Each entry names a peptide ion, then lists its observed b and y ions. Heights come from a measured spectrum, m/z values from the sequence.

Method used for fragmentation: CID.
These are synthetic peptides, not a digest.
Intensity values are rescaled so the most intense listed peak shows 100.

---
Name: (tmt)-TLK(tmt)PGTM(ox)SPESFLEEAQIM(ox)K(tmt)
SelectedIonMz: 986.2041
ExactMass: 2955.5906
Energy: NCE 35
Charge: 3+
productMz: [376.276,401.284,523.311,636.395,645.878,758.926,764.454,801.560,802.442,833.932,835.491,875.976,932.518,964.534,997.039,1030.000,1061.561,1078.526,1093.576,1097.079,1161.109,1203.717,1206.660,1217.651,1290.749,1291.168,1440.761]
relInt: [3.0,2.0,4.0,4.0,2.0,4.0,3.0,6.0,5.0,2.0,5.0,6.0,6.0,100.0,4.0,5.0,6.0,3.0,5.0,9.0,10.0,1.0,2.0,10.0,3.0,2.0,1.0]
assignment: ["y1","b3^2","y2","y3","b8^2","b10^2","y4","b3","b11^2","y12^2","y5","b12^2","b13^2","y6","b14^2","y16^2","b15^2","y17^2","y7","b16^2","b17^2","b7","y8","b18^2","b8","b19^2","y10"]

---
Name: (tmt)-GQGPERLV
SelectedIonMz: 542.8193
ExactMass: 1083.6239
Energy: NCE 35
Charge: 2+
productMz: [231.170,258.661,287.192,335.698,387.271,415.250,427.738,472.272,484.280,516.314,569.324,613.367,670.388,698.367,798.447]
relInt: [6.0,1.0,9.0,1.0,42.0,28.0,100.0,34.0,20.0,1.0,2.0,7.0,22.0,53.0,5.0]
assignment: ["y2","y4^2","b1","y6^2","y3","b2","b6^2","b3","b7^2","y4","b4","y5","y6","b5","y7"]

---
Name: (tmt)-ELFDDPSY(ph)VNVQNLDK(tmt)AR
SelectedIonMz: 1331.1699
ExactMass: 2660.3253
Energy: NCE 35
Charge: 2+
productMz: [472.297,603.414,619.365,718.441,734.392,831.525,849.419,858.438,906.964,945.568,946.472,964.477,1021.991,1033.504,1073.626,1152.067,1172.695,1244.114,1276.534,1286.738,1375.602,1385.806,1489.645,1588.713,1628.836,1715.868,1716.772,1812.921,1830.815,1927.948,1943.899]
relInt: [4.0,18.0,4.0,2.0,36.0,12.0,100.0,7.0,5.0,5.0,2.0,3.0,1.0,1.0,5.0,5.0,5.0,3.0,4.0,8.0,3.0,3.0,1.0,3.0,1.0,19.0,6.0,51.0,5.0,13.0,1.0]
assignment: ["b2","y3","b3","y4","b4","y5","b5","y12^2","y13^2","y6","b6","y14^2","y15^2","b7","y7","y17^2","y8","b17^2","b8","y9","b9","y10","b10","b11","y11","y12","b12","y13","b13","y14","b14"]

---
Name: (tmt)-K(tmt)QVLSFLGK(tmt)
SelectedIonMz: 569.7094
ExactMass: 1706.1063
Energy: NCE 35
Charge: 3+
productMz: [294.218,358.247,376.276,407.781,433.297,464.323,507.839,546.381,581.373,587.428,637.915,666.426,693.450,715.487,780.482,814.555,893.566,927.639,992.634,1014.671,1120.693,1161.740,1274.824]
relInt: [7.0,30.0,9.0,68.0,74.0,61.0,100.0,45.0,63.0,4.0,61.0,11.0,26.0,3.0,50.0,4.0,23.0,3.0,3.0,3.0,3.0,2.0,2.0]
assignment: ["b1^2","b2^2","y1","b3^2","y2","b4^2","b5^2","y3","b6^2","b1","b7^2","b8^2","y4","b2","y5","b3","y6","b4","y7","b5","y8","b6","b7"]

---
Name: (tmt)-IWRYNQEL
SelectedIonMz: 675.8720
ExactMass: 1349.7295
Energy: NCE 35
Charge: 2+
productMz: [343.254,389.203,424.753,481.774,503.246,529.334,545.803,610.325,685.435,822.410,848.498,962.541,1008.490,1090.599,1219.642]
relInt: [24.0,2.0,4.0,10.0,1.0,13.0,29.0,100.0,4.0,7.0,4.0,6.0,40.0,4.0,2.0]
assignment: ["b1","y3","b4^2","b5^2","y4","b2","b6^2","b7^2","b3","y6","b4","b5","y7","b6","b7"]

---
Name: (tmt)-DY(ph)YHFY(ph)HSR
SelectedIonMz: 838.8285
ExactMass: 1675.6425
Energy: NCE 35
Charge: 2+
productMz: [262.151,345.197,395.158,399.210,444.678,463.687,518.212,545.219,588.227,642.240,666.734,708.257,751.290,751.773,888.349,926.367,1035.417,1089.430,1278.447,1332.460,1415.506,1502.538]
relInt: [11.0,93.0,3.0,34.0,6.0,7.0,46.0,51.0,53.0,97.0,91.0,22.0,100.0,41.0,79.0,74.0,98.0,95.0,58.0,98.0,28.0,12.0]
assignment: ["y2","b1","y5^2","y3","b4^2","y6^2","b5^2","y7^2","b2","y4","y8^2","b7^2","b3","b8^2","b4","y6","b5","y7","b6","y8","b7","b8"]

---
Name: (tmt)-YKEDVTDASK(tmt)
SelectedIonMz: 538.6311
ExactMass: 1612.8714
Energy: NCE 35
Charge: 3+
productMz: [267.676,375.713,376.276,383.203,425.248,432.737,463.308,482.761,483.261,521.328,534.345,540.774,576.293,611.330,619.809,649.372,650.371,750.419,765.398,849.488,864.466,965.514]
relInt: [1.0,18.0,62.0,5.0,6.0,42.0,91.0,3.0,41.0,17.0,31.0,1.0,100.0,15.0,28.0,32.0,18.0,23.0,6.0,1.0,13.0,1.0]
assignment: ["y3^2","y5^2","y1","b4^2","y6^2","b5^2","y2","y7^2","b6^2","b2","y3","b7^2","b8^2","y9^2","b9^2","y4","b3","y5","b4","y6","b5","b6"]

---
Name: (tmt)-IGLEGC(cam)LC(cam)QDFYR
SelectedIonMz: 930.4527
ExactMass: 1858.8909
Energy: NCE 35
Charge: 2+
productMz: [338.182,343.254,400.276,485.251,513.360,600.278,642.402,699.424,728.336,859.455,888.367,972.539,1001.451,1132.569,1161.482,1218.503,1260.628,1347.546,1375.655,1460.630,1517.651,1522.723,1685.786]
relInt: [3.0,19.0,22.0,95.0,27.0,7.0,59.0,11.0,9.0,26.0,19.0,28.0,14.0,15.0,8.0,82.0,13.0,30.0,100.0,11.0,72.0,13.0,16.0]
assignment: ["y2","b1","b2","y3","b3","y4","b4","b5","y5","b6","y6","b7","y7","b8","y8","y9","b9","y10","b10","y11","y12","b11","b12"]

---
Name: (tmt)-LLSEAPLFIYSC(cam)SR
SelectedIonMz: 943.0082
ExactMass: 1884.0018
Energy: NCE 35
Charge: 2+
productMz: [343.254,422.182,456.338,509.214,543.370,671.827,672.413,715.343,743.450,785.361,840.503,932.429,953.587,1045.514,1100.655,1142.566,1213.739,1342.646,1376.803,1429.678,1463.835,1542.762,1710.897]
relInt: [33.0,2.0,33.0,6.0,20.0,5.0,93.0,9.0,69.0,13.0,5.0,8.0,16.0,4.0,22.0,100.0,81.0,21.0,8.0,49.0,2.0,40.0,3.0]
assignment: ["b1","y3","b2","y4","b3","y11^2","b4","y12^2","b5","y6","b6","y7","b7","y8","b8","y9","b9","y11","b10","y12","b11","y13","b13"]

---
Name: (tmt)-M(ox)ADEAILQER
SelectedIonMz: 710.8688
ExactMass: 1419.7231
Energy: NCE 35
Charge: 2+
productMz: [304.162,377.206,432.220,448.243,545.304,563.270,658.388,692.312,729.425,763.349,858.468,876.433,973.495,989.518,1044.532,1117.576,1246.619]
relInt: [3.0,11.0,5.0,3.0,8.0,54.0,8.0,14.0,24.0,9.0,100.0,21.0,8.0,12.0,20.0,5.0,17.0]
assignment: ["y2","b1","y3","b2","y4","b3","y5","b4","y6","b5","y7","b6","y8","b7","y9","b8","b9"]

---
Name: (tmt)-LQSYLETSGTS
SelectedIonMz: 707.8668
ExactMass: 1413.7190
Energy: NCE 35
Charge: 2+
productMz: [351.151,452.199,471.313,558.345,581.241,694.325,721.408,834.492,963.535,1064.583,1151.615,1208.636]
relInt: [16.7,33.3,16.7,33.3,33.3,25.0,25.0,58.3,100.0,83.3,58.3,41.7]
assignment: ["y4","y5","b2","b3","y6","y7","b4","b5","b6","b7","b8","b9"]